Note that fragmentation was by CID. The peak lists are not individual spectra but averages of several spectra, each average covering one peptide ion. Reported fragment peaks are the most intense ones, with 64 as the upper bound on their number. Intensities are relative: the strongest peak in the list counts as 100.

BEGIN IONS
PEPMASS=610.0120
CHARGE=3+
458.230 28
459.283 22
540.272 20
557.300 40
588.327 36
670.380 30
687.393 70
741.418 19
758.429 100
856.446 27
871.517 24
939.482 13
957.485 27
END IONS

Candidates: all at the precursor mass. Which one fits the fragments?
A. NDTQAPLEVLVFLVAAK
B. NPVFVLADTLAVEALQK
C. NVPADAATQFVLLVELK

Option B, NPVFVLADTLAVEALQK. b and y ion matches: 0 for A, 11 for B and 0 for C.

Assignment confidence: 99%
Assigned peaks: b4+ = 458.230 | y4+ = 459.283 | b5-NH3+ = 540.272 | b5+ = 557.300 | y5+ = 588.327 | b6+ = 670.380 | y6+ = 687.393 | b7+ = 741.418 | y7+ = 758.429 | b8+ = 856.446 | y8+ = 871.517 | b9-H2O+ = 939.482 | b9+ = 957.485